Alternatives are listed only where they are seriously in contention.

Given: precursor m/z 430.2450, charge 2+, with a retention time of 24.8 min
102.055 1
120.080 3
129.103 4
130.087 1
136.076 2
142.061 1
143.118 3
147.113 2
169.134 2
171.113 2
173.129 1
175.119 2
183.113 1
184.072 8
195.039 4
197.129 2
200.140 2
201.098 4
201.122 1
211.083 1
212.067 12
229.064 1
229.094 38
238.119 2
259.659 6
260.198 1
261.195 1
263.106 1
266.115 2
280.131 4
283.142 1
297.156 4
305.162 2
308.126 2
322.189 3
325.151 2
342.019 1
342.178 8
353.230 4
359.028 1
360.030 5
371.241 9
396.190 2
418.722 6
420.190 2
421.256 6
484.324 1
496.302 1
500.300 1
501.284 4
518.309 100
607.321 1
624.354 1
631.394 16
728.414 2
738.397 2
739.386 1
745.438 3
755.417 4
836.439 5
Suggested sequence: NNIPVRF (prob. 99%)
Modified residues: none | Calculated monoisotopic mass: 858.4712 Da | Error: +5.0 ppm | Matched intensity: 69% | Bonds covered: 5 of 6 | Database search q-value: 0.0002 | Taxon: Methanococcus maripaludis | Precursor neutral mass: 858.475 Da | Order not fixed by the main ion series: R6-F7
Annotated peaks: 120.080 imm F, 169.134 int PV-28, 197.129 int PV, 201.098 a2, 211.083 b2-18, 212.067 b2-17, 229.094 b2, 259.659 y4^2, 305.162 y2-17, 322.189 y2, 325.151 b3-17, 342.178 b3, 353.230 int PVR, 421.256 y3, 500.300 y4-18, 501.284 y4-17, 518.309 y4, 631.394 y5, 728.414 y6-17, 745.438 y6

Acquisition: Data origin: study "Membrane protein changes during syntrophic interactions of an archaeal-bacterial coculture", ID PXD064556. The study's record names Nitratidesulfovibrio vulgaris str. Hildenborough and Methanococcus maripaludis S2. Sample details: treatment: monoculture; material: whole cells; medium: CCMA medium, anaerobic, 37 °C; time: stationary phase. The digestion used trypsin. Spectra were acquired by HCD fragmentation; the instrument was Orbitrap Exploris 480.